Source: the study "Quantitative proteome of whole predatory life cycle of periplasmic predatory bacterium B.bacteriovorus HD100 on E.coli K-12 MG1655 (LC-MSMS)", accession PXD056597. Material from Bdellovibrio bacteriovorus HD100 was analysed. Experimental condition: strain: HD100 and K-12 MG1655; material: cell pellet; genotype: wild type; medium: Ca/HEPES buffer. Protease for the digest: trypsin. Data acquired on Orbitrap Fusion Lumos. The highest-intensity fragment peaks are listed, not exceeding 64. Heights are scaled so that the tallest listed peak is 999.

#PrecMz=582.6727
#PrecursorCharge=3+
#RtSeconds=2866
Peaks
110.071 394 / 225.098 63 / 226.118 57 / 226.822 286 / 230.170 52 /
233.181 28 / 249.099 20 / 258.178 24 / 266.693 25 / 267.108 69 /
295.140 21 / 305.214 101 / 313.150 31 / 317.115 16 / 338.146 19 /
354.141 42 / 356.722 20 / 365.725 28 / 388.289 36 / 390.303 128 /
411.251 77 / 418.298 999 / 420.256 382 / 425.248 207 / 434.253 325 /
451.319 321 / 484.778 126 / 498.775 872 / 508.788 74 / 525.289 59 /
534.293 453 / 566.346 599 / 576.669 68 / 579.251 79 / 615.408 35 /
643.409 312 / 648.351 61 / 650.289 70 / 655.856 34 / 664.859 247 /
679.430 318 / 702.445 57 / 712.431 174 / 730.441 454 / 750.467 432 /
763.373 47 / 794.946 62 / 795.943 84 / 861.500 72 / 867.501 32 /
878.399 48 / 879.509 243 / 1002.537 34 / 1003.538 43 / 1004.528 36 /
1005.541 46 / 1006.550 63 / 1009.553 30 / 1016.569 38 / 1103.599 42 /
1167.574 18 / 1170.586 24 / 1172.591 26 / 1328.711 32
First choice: [TMTpro]-IPQSHEAIDK[TMTpro]
How sure: 0.99
Also possible: none found
Modifications: a TMTpro tag on the N-terminus and a TMTpro tag on K10
Share of listed intensity explained: 82%
Cleavages seen: 8 of 9
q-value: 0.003
Protein's organism: Bdellovibrio bacteriovorus
Measured neutral mass: 1744.996 Da
Order not fixed by the main ion series: P2-Q3
What each peak is:
110.071: imm H
225.098: int SH
226.118: int PQ
249.099: int HE-H2O
267.108: int HE
295.140: int PQS-H2O
305.214: intact tag
313.150: int PQS
338.146: int HEA
354.141: int SHE
390.303: a1
418.298: b1
425.248: b5-H2O 2+
434.253: b5 2+
451.319: y1
498.775: b6 2+
508.788: y6 2+
525.289: b7-H2O 2+
534.293: b7 2+
566.346: y2
576.669: parent-H2O 3+
579.251: int PQSHE
615.408: a3
643.409: b3
648.351: b9 2+
650.289: int PQSHEA
655.856: y9-H2O 2+
664.859: y9 2+
679.430: y3
702.445: a4
712.431: b4-H2O
730.441: b4
750.467: y4
861.500: y5-H2O
867.501: b5
879.509: y5
1016.569: y6
1103.599: y7
1328.711: y9